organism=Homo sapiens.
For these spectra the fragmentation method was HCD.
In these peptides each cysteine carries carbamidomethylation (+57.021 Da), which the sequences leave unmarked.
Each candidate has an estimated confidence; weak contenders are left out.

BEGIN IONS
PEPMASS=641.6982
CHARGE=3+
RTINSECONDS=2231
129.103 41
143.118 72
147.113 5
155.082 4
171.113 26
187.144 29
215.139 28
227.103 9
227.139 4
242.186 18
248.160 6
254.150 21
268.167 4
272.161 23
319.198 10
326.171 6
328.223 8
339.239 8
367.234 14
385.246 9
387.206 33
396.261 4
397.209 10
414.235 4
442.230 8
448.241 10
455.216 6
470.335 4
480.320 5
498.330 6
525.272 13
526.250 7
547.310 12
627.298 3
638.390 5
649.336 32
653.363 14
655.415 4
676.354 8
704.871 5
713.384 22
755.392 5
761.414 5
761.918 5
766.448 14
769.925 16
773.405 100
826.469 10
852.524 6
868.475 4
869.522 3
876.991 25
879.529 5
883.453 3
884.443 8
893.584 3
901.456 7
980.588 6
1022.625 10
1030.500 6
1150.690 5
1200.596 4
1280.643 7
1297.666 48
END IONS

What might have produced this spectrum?
GITLLKPGLEQPEVEATK [99%]

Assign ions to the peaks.
y1-H2O 129.103
a2 143.118
y1 147.113
internal-PG 155.082
b2 171.113
internal-IT-CO 187.144
internal-IT 215.139
internal-PE 227.103
internal-LK 242.186
y2 248.160
b3-H2O 254.150
internal-PGL 268.167
b3 272.161
y3 319.198
internal-PEV 326.171
internal-ITL 328.223
internal-LKP 339.239
b4-H2O 367.234
b4 385.246
y7++ 387.206
internal-LKPG 396.261
internal-PGLE 397.209
y8-H2O++ 442.230
y4 448.241
internal-PEVE 455.216
a5 470.335
b5-H2O 480.320
b5 498.330
internal-PEVEA 526.250
y5 547.310
internal-PEVEAT 627.298
y12++ 649.336
y6 676.354
y13-NH3++ 704.871
y13++ 713.384
y7-H2O 755.392
y14-NH3++ 761.414
y14-NH3++ isotope 761.918
y14++ 769.925
y7 773.405
y15++ 826.469
y16-NH3++ 868.475
y16++ 876.991
y8-H2O 883.453
y8-NH3 884.443
b9 893.584
y8 901.456
b10 1022.625
y9 1030.500
b11 1150.690
y12-NH3 1280.643
y12 1297.666